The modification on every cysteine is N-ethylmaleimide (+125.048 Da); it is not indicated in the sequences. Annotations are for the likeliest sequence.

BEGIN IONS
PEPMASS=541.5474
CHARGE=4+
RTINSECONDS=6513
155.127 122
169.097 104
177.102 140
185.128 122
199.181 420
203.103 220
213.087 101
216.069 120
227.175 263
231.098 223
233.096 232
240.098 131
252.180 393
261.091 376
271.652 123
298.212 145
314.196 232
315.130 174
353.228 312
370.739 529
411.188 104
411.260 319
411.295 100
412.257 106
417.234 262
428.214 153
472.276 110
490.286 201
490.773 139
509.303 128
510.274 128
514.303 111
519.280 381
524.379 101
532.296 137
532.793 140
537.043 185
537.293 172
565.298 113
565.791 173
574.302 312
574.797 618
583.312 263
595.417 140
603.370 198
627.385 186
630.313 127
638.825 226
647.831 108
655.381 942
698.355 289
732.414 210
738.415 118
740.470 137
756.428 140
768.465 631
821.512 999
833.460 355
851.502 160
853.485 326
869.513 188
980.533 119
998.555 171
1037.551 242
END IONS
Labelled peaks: 155.127 (y1); 252.180 (y2); 353.228 (y3); 490.286 (y4); 603.370 (y5); 732.414 (y6); 833.460 (y7); 417.234 (y7^2); 980.533 (y8); 490.773 (y8^2); 1037.551 (y9); 519.280 (y9^2); 583.312 (y10^2); 647.831 (y11^2); 698.355 (y12^2); 271.652 (b4^2); 655.381 (b5); 768.465 (b6); 869.513 (b7); 998.555 (b8); 472.276 (y4-H2O); 510.274 (y9-H2O^2); 574.302 (y10-H2O^2); 574.797 (y10-NH3^2); 638.825 (y11-H2O^2); 851.502 (b7-H2O); 627.385 (a5); 740.470 (a6); 537.043 (parent-H2O^4); 537.293 (parent-NH3^4); 199.181 (internal-IL-CO); 203.103 (internal-TE-CO); 213.087 (internal-TE-H2O); 227.175 (internal-IL); 231.098 (internal-TE); 315.130 (internal-EQG)
Peptide matches: {"LFR[+10.0083]DILTEQGFTEIHTPK[+8.0142]": "very high"}
Mods: a heavy SILAC label on R3 and a heavy SILAC label on K18
Monoisotopic mass: 2162.1491 Da
Error: +5.3 ppm
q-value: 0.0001
Source protein: Aspartate--tRNA ligase, cytoplasmic (AspRS, Q9XYM1)
Order not fixed by the main ion series: L1-D4

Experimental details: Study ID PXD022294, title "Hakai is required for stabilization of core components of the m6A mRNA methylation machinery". The sample was sourced from Drosophila melanogaster. Sample conditions: strain: S2R+; material: cells; silac mix: Hakai knockdown (heavy) vs lacZ control knockdown (light), forward. Proteins were digested with trypsin. Mass spectrometer Q Exactive Plus, fragmentation HCD.